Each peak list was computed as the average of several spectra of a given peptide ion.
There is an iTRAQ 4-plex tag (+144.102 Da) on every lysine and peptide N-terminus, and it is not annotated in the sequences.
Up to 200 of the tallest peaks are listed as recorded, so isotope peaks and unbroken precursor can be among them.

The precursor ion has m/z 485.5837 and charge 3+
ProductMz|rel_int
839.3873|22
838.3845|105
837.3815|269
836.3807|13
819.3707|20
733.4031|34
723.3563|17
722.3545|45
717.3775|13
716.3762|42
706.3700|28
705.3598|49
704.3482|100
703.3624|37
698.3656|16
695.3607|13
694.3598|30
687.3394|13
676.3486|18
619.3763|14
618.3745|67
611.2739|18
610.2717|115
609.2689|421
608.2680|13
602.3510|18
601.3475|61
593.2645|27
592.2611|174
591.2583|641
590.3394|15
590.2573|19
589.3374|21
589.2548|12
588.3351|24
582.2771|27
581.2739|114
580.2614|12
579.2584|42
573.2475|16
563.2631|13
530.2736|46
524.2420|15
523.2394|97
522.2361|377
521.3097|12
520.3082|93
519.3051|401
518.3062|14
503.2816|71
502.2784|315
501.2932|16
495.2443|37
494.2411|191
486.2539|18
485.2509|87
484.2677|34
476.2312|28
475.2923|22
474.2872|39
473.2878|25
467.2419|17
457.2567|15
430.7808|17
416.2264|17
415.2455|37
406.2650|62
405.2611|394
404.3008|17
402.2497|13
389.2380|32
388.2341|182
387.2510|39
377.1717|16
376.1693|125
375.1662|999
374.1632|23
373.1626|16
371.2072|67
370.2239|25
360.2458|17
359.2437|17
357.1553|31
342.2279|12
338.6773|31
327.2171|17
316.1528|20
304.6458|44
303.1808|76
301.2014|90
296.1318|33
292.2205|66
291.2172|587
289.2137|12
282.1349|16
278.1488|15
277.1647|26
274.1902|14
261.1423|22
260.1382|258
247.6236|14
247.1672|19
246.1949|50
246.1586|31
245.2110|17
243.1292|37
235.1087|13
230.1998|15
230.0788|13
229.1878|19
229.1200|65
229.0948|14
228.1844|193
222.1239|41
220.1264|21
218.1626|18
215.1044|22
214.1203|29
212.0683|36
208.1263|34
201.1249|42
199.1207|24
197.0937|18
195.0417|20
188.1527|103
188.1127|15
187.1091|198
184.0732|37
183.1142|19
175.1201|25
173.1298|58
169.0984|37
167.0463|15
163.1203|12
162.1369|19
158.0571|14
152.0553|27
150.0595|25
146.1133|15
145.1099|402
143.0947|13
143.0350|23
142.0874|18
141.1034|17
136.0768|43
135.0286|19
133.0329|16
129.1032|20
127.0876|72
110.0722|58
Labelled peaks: 145.1099 [cleaved tag] | 146.1133 [cleaved tag iso1] | 173.1298 [int SL-28] | 183.1142 [int SL-18] | 187.1091 [int DV-28] | 188.1127 [int DV-28 iso1] | 201.1249 [int SL] | 214.1203 [int VN] | 215.1044 [int DV] | 229.0948 [int NN] | 229.1200 [int LD] | 235.1087 [int FS] | 260.1382 [b1] | 261.1423 [b1 iso1] | 274.1902 [y1-17] | 291.2172 [y1] | 292.2205 [y1 iso1] | 316.1528 [int SLD] | 357.1553 [b2-18] | 375.1662 [b2] | 376.1693 [b2 iso1] | 377.1717 [b2 iso2] | 387.2510 [y2-18] | 388.2341 [y2-17] | 389.2380 [y2-17 iso1] | 405.2611 [y2] | 406.2650 [y2 iso1] | 494.2411 [a3] | 495.2443 [a3 iso1] | 501.2932 [y3-18] | 502.2784 [y3-17] | 503.2816 [y3-17 iso1] | 519.3051 [y3] | 520.3082 [y3 iso1] | 521.3097 [y3 iso2] | 522.2361 [b3] | 523.2394 [b3 iso1] | 524.2420 [b3 iso2] | 581.2739 [a4] | 582.2771 [a4 iso1] | 591.2583 [b4-18] | 592.2611 [b4-18 iso1] | 593.2645 [b4-18 iso2] | 601.3475 [y4-17] | 602.3510 [y4-17 iso1] | 609.2689 [b4] | 610.2717 [b4 iso1] | 611.2739 [b4 iso2] | 618.3745 [y4] | 619.3763 [y4 iso1] | 694.3598 [a5] | 695.3607 [a5 iso1] | 704.3482 [b5-18] | 705.3598 [b5-18 iso1] | 706.3700 [b5-18 iso2] | 716.3762 [y5-17] | 717.3775 [y5-17 iso1] | 722.3545 [b5] | 723.3563 [b5 iso1] | 733.4031 [y5] | 819.3707 [b6-18] | 837.3815 [b6] | 838.3845 [b6 iso1] | 839.3873 [b6 iso2]
Peptide: DDFSLDVNNK
Est. probability: 99%
Mods: only the fixed ones
Monoisotopic mass: 1453.7293 Da
Share of listed intensity explained: 76%
Residues whose order the peaks leave open: none

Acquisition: Origin (species): Plasmodium falciparum. Fragmented using HCD.